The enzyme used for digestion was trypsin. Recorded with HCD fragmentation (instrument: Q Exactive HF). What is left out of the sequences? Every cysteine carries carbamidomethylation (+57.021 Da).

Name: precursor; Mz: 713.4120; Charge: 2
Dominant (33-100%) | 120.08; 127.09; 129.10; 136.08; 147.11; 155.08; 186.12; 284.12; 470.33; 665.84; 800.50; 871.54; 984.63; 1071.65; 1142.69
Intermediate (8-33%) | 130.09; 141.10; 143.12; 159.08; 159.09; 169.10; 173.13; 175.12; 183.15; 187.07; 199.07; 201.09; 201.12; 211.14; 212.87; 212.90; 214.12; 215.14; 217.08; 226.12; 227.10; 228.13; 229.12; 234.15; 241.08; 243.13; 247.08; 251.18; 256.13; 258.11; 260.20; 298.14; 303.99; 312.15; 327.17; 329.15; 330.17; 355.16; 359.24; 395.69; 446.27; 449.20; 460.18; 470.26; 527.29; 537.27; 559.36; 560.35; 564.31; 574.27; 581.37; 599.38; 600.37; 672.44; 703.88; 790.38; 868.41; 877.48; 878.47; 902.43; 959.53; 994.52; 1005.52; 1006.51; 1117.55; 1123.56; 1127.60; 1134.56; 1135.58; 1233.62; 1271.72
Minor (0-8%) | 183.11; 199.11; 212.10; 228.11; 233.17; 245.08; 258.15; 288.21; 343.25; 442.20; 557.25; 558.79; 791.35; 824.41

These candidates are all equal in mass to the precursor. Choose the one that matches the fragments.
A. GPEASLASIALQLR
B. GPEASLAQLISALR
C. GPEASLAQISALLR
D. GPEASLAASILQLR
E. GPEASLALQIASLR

B, peptide GPEASLAQLISALR.

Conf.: 0.99
Annotation: {"127.09": "a2", "155.08": "b2", "175.12": "y1", "256.13": "a3", "284.12": "b3", "288.21": "y2", "298.14": "int. PEA", "327.17": "a4", "355.16": "b4", "359.24": "y3", "442.20": "b5", "446.27": "y4", "537.27": "b6-H2O", "559.36": "y5", "672.44": "y6", "800.50": "y7", "871.54": "y8", "984.63": "y9", "1071.65": "y10", "1142.69": "y11", "1271.72": "y12"}